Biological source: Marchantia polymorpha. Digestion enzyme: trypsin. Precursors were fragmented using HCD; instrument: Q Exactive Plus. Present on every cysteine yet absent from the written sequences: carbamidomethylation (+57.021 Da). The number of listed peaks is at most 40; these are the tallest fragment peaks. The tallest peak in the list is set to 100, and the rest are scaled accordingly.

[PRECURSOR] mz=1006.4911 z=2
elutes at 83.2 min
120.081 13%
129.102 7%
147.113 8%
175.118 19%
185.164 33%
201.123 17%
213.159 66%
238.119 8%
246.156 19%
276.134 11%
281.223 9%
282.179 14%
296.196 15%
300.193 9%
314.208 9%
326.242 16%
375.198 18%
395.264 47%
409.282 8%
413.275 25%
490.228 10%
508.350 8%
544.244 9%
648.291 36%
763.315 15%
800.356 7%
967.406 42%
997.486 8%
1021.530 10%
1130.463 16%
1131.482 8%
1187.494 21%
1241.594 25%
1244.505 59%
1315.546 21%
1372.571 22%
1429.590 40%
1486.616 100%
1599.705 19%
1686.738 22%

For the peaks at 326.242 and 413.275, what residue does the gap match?
Gap of 87.033 observed, consistent with residue mass 87.032 for serine (S).

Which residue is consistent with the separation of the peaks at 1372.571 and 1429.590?
The observed gap, 57.019, agrees with the residue mass of glycine (G), 57.021.

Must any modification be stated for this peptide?
No.

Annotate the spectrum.
m/z 175.118: y1
m/z 246.156: y2
m/z 375.198: y3
m/z 490.228: y4
m/z 648.291: y6
m/z 763.315: y7
m/z 967.406: y9
m/z 1130.463: y10
m/z 1187.494: y11
m/z 1244.505: y12
m/z 1315.546: y13
m/z 1372.571: y14
m/z 1429.590: y15
m/z 1486.616: y16
m/z 1599.705: y17
m/z 800.356: y17++
m/z 1686.738: y18
m/z 213.159: b2
m/z 326.242: b3
m/z 413.275: b4
m/z 395.264: b4-H2O
m/z 508.350: b5-H2O
m/z 185.164: a2
m/z 997.486: precursor-H2O++
m/z 201.123: internal-LS
m/z 296.196: internal-LLS-H2O
m/z 314.208: internal-LLS
m/z 120.081: immonium F

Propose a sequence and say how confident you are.
VLLSLGGGAGGYGFDSADEAR (secure, 99%)

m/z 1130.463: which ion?
The annotation at m/z 1130.463 is y10, which stands for the last 10 residues (YGFDSADEAR), charge 1+.

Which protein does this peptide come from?
chitinase (AXG93_4009s1010, A0A176W3J8), residues 116 to 136.

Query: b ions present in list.
b2, b3 and b4.

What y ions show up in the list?
y1, y2, y3, y4, y6, y7, y9, y10, y11, y12, y13, y14, y15, y16, y17 and y18.